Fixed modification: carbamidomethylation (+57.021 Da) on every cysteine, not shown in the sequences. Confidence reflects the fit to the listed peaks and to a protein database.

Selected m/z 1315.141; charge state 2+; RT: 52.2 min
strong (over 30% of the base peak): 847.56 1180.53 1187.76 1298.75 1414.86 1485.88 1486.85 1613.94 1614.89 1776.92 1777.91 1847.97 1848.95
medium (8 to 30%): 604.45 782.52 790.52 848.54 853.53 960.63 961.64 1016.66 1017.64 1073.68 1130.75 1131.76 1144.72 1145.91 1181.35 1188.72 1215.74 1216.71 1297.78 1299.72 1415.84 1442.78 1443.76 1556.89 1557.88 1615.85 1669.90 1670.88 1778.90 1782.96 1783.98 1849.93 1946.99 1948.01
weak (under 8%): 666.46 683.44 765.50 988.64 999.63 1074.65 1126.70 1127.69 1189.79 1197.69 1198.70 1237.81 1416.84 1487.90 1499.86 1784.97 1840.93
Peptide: GVNPDEAVAYGAAVQGGILGGEGGDEVK
Confidence: 99%
Also possible: nothing close
Molecular formula: C112H177N31O42; Intensity explained: 90%; From protein: Uncharacterized protein (CHLRE_02g080700v5, A8I7T8); Neutral mass: 2628.267 Da
Interpreted peaks:
y6: 604.45
y8: 790.52
y9: 847.56
y10: 960.63
y12: 1130.75
y13: 1187.76
y15: 1414.86
y16: 1485.88
y18: 1613.94
y19: 1776.92
y20: 1847.97
y21: 1946.99
y25^2: 1180.53
b7: 683.44
b8: 782.52
b9: 853.53
b10: 1016.66
b12: 1144.72
b13: 1215.74
b15: 1442.78
b16: 1499.86
b18: 1669.90
b19: 1782.96
y14-NH3: 1298.75
b7-NH3: 666.46
b8-NH3: 765.50
b10-NH3: 999.63
b12-H2O: 1126.70
b12-NH3: 1127.69
b13-H2O: 1197.69
b13-NH3: 1198.70
a10: 988.64
y11 or b11: 1073.68
b14-NH3 or y14-H2O: 1297.78
y17 or b17: 1556.89
y9 13C: 848.54
y10 13C: 961.64
b10 13C: 1017.64
y12 13C: 1131.76
y13 13C: 1188.72
b13 13C: 1216.71
y14-NH3 13C: 1299.72
y15 13C: 1415.84
b15 13C: 1443.76
y16 13C: 1486.85
y18 13C: 1614.89
b18 13C: 1670.88
y19 13C: 1777.91
b19 13C: 1783.98
y20 13C: 1848.95
y21 13C: 1948.01

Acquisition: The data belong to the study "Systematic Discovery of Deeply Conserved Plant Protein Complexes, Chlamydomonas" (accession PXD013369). Organism: Chlamydomonas reinhardtii. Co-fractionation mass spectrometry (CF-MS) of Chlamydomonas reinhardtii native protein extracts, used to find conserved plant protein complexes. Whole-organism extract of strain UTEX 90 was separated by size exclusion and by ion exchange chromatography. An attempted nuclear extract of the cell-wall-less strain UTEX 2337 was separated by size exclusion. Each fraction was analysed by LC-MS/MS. Sample conditions: run type: fraction series; material: whole cells; fraction: 50. Enzymatic digestion was performed using trypsin. Peptides were fragmented with CID. Low-resolution MS/MS; allow 0.5 m/z on fragment masses.